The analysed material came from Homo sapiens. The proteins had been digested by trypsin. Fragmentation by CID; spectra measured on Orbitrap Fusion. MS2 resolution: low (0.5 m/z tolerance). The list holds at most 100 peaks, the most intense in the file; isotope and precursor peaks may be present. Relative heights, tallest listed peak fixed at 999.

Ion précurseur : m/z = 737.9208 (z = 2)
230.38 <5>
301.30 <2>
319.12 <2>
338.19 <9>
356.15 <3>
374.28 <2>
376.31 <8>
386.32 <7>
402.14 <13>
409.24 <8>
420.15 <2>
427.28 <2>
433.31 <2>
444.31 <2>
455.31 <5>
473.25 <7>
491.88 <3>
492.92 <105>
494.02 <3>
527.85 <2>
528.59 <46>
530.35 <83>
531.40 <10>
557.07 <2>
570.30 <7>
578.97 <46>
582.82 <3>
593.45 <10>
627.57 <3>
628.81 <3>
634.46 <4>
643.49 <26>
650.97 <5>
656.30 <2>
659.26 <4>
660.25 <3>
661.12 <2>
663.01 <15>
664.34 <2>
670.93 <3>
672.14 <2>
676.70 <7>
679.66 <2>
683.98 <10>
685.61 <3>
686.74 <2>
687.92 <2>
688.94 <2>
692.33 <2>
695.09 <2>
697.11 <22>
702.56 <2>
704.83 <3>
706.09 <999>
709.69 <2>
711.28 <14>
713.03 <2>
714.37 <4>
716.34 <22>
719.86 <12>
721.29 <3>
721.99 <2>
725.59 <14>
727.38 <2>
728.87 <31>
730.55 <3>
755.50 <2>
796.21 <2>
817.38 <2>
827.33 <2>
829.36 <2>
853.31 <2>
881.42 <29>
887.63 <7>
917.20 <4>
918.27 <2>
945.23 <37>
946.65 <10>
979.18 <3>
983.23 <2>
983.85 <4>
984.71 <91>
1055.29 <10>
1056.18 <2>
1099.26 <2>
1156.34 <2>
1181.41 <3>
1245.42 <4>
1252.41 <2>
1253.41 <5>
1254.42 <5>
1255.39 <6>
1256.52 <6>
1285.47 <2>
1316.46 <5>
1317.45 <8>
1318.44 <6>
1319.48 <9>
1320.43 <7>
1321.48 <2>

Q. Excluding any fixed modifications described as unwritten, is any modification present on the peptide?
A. Yes: acetylation on the N-terminus, oxidation on M1, a TMT 6/10/11-plex tag on K6 and a TMT 6/10/11-plex tag on K9.

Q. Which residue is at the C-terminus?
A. The residue is lysine (K).

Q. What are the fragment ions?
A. 530.35 = y3 | 984.71 = y5 | 492.92 = y5++ | 528.59 = y6++ | 578.97 = y7++ | 643.49 = y8++ | 945.23 = b6 | 728.87 = prec-H2O++ | 531.40 = y3 isotope

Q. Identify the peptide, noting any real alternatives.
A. [Acetyl]-M[Oxidation]ETAPK[TMT6plex]PGK[TMT6plex]
Estimated confidence: 0.99

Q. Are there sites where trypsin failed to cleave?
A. None were missed.

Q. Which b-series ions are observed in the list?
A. b6.

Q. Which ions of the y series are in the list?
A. y3, y5, y6, y7 and y8.